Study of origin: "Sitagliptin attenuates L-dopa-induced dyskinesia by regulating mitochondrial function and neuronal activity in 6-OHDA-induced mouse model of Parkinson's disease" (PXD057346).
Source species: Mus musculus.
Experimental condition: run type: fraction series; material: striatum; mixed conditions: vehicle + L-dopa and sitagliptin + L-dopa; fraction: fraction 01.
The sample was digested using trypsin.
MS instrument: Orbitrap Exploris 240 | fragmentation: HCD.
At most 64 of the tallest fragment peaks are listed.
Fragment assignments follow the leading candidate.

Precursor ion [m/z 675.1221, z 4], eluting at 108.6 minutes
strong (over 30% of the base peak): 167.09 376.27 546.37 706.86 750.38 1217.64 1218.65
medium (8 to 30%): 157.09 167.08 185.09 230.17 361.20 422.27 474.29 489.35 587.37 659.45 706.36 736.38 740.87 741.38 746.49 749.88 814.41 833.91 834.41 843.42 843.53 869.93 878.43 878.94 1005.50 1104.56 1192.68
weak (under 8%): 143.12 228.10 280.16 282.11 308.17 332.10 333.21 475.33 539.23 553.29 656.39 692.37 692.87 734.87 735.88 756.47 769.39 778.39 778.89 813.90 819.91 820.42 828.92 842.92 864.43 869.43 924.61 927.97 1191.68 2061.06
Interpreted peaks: 157.09 (internal PS-CO); 167.08 (internal PS-H2O); 185.09 (internal PS); 230.17 (tag ion); 282.11 (internal H[Carbamidomethyl]S); 308.17 (internal LH[Carbamidomethyl]); 332.10 (internal SED); 333.21 (a1); 361.20 (b1); 376.27 (y1); 422.27 (y6(2+)); 474.29 (b2); 489.35 (y2); 539.23 (internal H[Carbamidomethyl]SWA); 546.37 (y3); 587.37 (b3); 656.39 (b4-H2O); 659.45 (y4); 706.36 (b10(2+)); 706.86 (b10(2+) iso1); 740.87 (b11-H2O(2+)); 741.38 (b11-H2O(2+) iso1); 746.49 (y5); 749.88 (b11(2+)); 750.38 (b11(2+) iso1); 833.91 (b12-H2O(2+)); 842.92 (b12(2+)); 843.42 (b12(2+) iso1); 843.53 (y6); 869.43 (b13-H2O(2+)); 869.93 (b13-H2O(2+) iso1); 878.43 (b13(2+)); 927.97 (b14(2+)); 1005.50 (b7); 1104.56 (b8); 1217.64 (b9); 1218.65 (b9 iso1)
ID: [TMT6plex]-MLISSEDVLH[Carbamidomethyl]SWAVPSLGLK[TMT6plex], 0.90
Elemental formula: C117[13C]8H203N27[15N]2O34S; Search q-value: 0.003; Neutral mass: 2696.459 Da